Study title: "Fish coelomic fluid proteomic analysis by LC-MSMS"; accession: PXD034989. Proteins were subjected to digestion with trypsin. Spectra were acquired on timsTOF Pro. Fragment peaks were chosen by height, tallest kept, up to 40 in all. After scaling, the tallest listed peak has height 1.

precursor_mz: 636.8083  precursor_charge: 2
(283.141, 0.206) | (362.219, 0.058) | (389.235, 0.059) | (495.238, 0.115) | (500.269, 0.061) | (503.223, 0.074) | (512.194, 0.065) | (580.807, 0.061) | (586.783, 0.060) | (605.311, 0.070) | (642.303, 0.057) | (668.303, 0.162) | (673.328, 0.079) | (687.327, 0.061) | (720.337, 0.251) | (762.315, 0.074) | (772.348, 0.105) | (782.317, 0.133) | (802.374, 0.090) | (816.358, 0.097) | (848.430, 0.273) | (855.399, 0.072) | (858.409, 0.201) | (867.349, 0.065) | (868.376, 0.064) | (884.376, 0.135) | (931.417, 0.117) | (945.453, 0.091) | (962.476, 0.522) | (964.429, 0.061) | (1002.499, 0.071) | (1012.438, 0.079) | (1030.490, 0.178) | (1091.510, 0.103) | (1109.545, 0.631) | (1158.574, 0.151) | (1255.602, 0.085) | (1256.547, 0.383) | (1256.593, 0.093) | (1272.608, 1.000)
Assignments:
389.235	y3 +LEK
605.311	y5 +DT
720.337	y6 +D
848.430	y7 +K
962.476	y8 +N
1109.545	y9 +F
668.303	b5
884.376	b7 +DT
945.453	y8-NH3
867.349	b7-NH3
283.141	a2
1272.608	prec
Assignment: YFNKDDTLEK
Probability: 0.99
Mods: none; Formula: C57H85N13O20; Precursor neutral mass: 1271.602 Da